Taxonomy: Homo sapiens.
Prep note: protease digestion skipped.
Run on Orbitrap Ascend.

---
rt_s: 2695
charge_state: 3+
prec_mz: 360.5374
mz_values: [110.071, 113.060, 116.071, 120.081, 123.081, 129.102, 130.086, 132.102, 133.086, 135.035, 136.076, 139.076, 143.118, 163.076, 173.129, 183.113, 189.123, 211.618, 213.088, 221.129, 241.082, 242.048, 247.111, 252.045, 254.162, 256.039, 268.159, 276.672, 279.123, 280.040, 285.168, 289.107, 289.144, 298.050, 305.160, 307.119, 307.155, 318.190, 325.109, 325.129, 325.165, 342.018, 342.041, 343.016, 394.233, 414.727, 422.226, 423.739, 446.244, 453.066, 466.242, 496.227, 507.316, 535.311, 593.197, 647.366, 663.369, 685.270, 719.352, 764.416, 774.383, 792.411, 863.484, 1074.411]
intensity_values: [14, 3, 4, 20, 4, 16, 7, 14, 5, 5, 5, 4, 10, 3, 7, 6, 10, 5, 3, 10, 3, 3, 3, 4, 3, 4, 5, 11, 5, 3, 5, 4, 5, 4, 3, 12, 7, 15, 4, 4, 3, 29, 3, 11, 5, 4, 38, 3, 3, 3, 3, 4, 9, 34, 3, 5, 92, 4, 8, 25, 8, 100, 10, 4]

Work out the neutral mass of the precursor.
1078.590 Da = 3 × (m/z − 1.00728).

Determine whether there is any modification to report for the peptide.
No, none to report.

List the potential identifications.
  RQHLQEVGL (prob. 0.99)

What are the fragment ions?
  110.071 H immonium
  132.102 y1
  189.123 y2
  211.618 b3(2+)
  268.159 b4(2+)
  285.168 b2
  394.233 a3
  422.226 b3
  446.244 b7(2+)
  466.242 b8-17(2+)
  507.316 a4
  535.311 b4
  663.369 b5
  764.416 a6
  792.411 b6

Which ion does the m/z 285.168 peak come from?
You are looking at b2 at m/z 285.168, which corresponds to the first 2 residues (RQ), charge 1+.